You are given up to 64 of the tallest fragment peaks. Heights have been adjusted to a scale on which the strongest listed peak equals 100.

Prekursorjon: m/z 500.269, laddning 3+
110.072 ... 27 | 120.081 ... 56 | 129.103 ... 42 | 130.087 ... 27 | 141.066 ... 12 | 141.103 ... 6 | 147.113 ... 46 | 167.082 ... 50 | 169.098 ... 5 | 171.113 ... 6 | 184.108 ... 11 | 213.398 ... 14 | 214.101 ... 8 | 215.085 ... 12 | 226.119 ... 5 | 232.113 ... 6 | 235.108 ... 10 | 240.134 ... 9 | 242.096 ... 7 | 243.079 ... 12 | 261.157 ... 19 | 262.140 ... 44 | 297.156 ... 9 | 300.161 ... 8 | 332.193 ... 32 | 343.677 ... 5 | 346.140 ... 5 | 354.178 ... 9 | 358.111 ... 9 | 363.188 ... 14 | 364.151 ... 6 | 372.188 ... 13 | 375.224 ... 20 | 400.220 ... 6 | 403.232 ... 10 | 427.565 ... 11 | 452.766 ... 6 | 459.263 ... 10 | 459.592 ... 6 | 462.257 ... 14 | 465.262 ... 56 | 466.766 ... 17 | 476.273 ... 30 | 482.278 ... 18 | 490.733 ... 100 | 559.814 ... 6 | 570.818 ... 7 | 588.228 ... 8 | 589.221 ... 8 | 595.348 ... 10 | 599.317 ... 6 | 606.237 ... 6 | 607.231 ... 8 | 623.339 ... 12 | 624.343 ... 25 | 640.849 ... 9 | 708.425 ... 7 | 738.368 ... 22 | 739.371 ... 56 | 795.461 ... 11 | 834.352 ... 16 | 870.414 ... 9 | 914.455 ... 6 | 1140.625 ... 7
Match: IGM[+57.0215]LIDLSHVSEK
Conf.: 0.40
Other possibilities: [+57.0215]-IGMLIDLSHVSEK (prob. 0.30)
Observed mass: 1497.785 Da
Explained peaks under the best match: 147.113 is y1; 129.103 is y1-18; 130.087 is y1-17; 110.072 is imm H; 462.257 is y4; 363.188 is y3; 300.161 is y5^2; 570.818 is y10^2; 1140.625 is y10; 599.317 is y5; 914.455 is y8; 400.220 is y7^2; 171.113 is b2; 343.677 is y6^2

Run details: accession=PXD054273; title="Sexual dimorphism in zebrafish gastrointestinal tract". Sample from Danio rerio. Conditions of this sample: material: gastrointestinal tract. Proteins were cut into peptides with trypsin. The fragmentation method was HCD, and the measurements were made on Q Exactive HF.